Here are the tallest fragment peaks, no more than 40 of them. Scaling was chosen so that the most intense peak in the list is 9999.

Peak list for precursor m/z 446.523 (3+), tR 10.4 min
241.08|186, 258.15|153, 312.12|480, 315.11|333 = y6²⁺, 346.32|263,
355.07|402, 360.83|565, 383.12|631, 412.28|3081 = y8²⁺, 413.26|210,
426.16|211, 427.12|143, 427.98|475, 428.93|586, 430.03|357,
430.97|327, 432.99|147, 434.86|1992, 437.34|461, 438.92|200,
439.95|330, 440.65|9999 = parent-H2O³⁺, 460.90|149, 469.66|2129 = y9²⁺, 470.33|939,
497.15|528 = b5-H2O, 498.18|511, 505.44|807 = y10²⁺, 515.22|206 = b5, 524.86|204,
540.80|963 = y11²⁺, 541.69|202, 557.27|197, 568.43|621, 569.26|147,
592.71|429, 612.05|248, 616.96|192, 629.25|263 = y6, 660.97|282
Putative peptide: QEAADGHPAMSSH (0.99)
PTMs: none
Elemental formula: C53H80N18O21S
Calculated mass: 1336.5466 Da
Share of listed intensity explained: 60%
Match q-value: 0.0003
Termini: one end was not made by the enzyme

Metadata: Sample conditions: run type: standard; material: synthetic tryptic peptide pool. Acquisition details: instrument Orbitrap Fusion ETD, fragmentation CID. Low-resolution MS/MS; allow 0.5 m/z on fragment masses. The peptides are synthetic standards.